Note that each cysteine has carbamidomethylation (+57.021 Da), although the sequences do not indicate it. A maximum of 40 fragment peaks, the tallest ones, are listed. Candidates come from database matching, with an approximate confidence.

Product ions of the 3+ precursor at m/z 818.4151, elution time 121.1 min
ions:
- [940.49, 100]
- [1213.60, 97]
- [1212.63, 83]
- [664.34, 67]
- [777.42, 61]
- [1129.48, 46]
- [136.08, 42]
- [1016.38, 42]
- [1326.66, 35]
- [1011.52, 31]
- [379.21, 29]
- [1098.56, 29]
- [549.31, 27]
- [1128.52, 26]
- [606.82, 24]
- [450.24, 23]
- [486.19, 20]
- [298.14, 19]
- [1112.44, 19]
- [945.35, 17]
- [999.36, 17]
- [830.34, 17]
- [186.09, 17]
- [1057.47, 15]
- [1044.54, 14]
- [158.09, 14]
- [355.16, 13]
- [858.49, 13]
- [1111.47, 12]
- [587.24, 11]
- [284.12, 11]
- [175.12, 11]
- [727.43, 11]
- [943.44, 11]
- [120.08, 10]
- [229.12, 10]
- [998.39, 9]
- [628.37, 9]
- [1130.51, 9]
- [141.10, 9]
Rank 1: AGAANETVDIDAIPADAMVLDVGPK
Chance of being right: 90%
Alternative assignments: none in contention
PTMs: none
Formula: C105H173N27O38S
Error: +3.2 ppm
Share of listed intensity explained: 22%
Backbone bonds with an ion: 6 of 24
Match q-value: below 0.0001
Protein: Phosphoglycerate kinase (pgk, B5ZPA0)
Protein's organism: Rhizobium leguminosarum
Order not fixed by the main ion series: A1-D11, P14-A15, D16-M18, L20-K25
Matched peaks: 1212.63 is y12 | 1098.56 is y11-NH3 | 1128.52 is b12 | 606.82 is y12++ | 1057.47 is b11 | 1044.54 is y10 | 355.16 is internal PADA | 284.12 is internal PAD | 727.43 is y7 | 628.37 is y6

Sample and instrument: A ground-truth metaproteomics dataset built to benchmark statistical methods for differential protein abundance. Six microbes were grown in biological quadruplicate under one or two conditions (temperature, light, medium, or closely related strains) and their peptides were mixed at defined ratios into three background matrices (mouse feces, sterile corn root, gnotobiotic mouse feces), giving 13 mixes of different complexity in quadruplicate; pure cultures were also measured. The digesting enzyme was trypsin. Instrument = Orbitrap Exploris 480; fragmentation = HCD.